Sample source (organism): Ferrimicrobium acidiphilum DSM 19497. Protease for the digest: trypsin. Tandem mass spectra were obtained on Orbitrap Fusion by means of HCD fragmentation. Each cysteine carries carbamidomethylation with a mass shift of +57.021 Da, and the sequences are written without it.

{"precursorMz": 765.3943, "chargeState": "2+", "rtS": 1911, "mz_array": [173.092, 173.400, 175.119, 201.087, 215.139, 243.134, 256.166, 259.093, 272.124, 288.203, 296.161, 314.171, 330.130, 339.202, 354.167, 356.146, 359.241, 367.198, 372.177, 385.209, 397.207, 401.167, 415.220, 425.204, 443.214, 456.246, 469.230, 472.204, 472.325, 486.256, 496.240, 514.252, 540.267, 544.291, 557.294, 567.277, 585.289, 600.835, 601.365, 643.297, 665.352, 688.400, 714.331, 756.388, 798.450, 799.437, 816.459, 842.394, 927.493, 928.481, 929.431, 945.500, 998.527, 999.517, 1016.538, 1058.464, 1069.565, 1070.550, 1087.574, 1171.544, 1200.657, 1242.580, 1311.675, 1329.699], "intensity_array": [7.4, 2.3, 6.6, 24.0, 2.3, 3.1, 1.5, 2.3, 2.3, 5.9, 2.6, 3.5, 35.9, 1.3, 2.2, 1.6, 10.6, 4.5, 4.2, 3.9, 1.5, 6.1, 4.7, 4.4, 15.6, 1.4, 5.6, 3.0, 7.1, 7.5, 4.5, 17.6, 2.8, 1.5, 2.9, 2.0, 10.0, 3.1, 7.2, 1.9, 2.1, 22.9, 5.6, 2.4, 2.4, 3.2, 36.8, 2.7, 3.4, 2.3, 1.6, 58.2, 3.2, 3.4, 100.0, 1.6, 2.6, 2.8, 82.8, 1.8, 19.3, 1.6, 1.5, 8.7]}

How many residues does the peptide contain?
The peptide is 14 residues long.

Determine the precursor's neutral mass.
In daltons, 1528.774, from (m/z − 1.00728) × 2.

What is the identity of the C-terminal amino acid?
R (arginine).

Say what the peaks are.
173.092 a2; 175.119 y1; 201.087 b2; 215.139 EL-CO internal; 243.134 EL internal; 256.166 LAA internal; 259.093 EE internal; 272.124 AAE internal; 288.203 y2; 296.161 ELA-H2O internal; 314.171 ELA internal; 330.130 b3; 354.167 EEL-H2O internal; 359.241 y3; 372.177 EEL internal; 385.209 ELAA internal; 415.220 a4; 425.204 b4-H2O; 443.214 b4; 472.325 y4; 486.256 a5; 496.240 b5-H2O; 514.252 b5; 544.291 y10++; 557.294 a6; 567.277 b6-H2O; 585.289 b6; 600.835 y11++; 601.365 y5; 665.352 y12++; 688.400 y6; 714.331 b7; 756.388 prec-H2O++; 798.450 y7-H2O; 799.437 y7-NH3; 816.459 y7; 842.394 b8; 927.493 y8-H2O; 928.481 y8-NH3; 929.431 b9; 945.500 y8; 998.527 y9-H2O; 999.517 y9-NH3; 1016.538 y9; 1058.464 b10; 1069.565 y10-H2O; 1070.550 y10-NH3; 1087.574 y10; 1171.544 b11; 1200.657 y11; 1242.580 b12; 1329.699 y12

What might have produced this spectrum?
AEELAAEQSELALR (prob. 99%)

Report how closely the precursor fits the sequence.
Taking 765.3939 as the calculated m/z, the error equals +0.5 ppm.

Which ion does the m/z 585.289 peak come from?
m/z 585.289 corresponds to b6, i.e. the first 6 residues (AEELAA), charge 1+.

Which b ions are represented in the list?
b2, b3, b4, b5, b6, b7, b8, b9, b10, b11 and b12.

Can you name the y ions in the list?
y1, y2, y3, y4, y5, y6, y7, y8, y9, y10, y11 and y12.